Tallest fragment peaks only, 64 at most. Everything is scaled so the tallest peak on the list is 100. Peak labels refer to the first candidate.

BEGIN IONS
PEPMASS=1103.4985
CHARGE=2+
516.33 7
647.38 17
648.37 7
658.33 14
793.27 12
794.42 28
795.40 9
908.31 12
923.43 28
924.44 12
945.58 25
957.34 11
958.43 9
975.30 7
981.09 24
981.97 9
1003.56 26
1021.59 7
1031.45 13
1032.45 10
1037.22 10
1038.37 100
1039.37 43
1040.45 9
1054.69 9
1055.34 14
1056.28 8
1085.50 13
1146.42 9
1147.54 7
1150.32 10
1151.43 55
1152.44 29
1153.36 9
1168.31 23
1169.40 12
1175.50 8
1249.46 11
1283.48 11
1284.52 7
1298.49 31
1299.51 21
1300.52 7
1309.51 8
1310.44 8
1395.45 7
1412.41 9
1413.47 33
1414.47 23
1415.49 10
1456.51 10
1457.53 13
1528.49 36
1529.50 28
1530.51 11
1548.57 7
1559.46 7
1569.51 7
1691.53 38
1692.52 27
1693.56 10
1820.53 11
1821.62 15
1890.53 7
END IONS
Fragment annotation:
m/z 516.33: y5+
m/z 647.38: y6+
m/z 648.37: y6+ iso1
m/z 793.27: b7+
m/z 794.42: y7+
m/z 795.40: y7+ iso1
m/z 908.31: b8+
m/z 923.43: y8+
m/z 924.44: y8+ iso1
m/z 975.30: y16++
m/z 1003.56: y17++
m/z 1037.22: b9-H2O+
m/z 1038.37: y9+
m/z 1039.37: y9+ iso1
m/z 1055.34: b9+
m/z 1056.28: b9+ iso1
m/z 1150.32: b10-H2O+
m/z 1151.43: y10+
m/z 1152.44: y10+ iso1
m/z 1168.31: b10+
m/z 1169.40: b10+ iso1
m/z 1283.48: b11+
m/z 1284.52: b11+ iso1
m/z 1298.49: y11+
m/z 1299.51: y11+ iso1
m/z 1412.41: b12+
m/z 1413.47: y12+
m/z 1414.47: y12+ iso1
m/z 1528.49: y13+
m/z 1529.50: y13+ iso1
m/z 1559.46: b13+
m/z 1691.53: y14+
m/z 1692.52: y14+ iso1
m/z 1820.53: y15+
m/z 1821.62: y15+ iso1
Candidates, best first:
1. VTGQEYDDFIDEFMQAAVK, probability 99%
Chemical formula: C98H144N22O34S
Monoisotopic mass: 2204.9936 Da
Explained intensity: 72%
Backbone bonds with an ion: 13 of 18
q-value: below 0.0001
Protein match: Malic enzyme (BEMITA_LOCUS8303, A0A9P0F2S2)
Residues whose order the peaks leave open: V1-T2, Q15-K19

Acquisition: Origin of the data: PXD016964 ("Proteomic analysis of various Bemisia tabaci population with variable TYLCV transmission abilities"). Biological source: Bemisia tabaci. Sample details: material: whole adult insects; medium: cotton seedlings. The proteins were cleaved with trypsin. For these measurements the instrument was LTQ Orbitrap Velos. The fragment scans are low resolution (about ±0.5 m/z).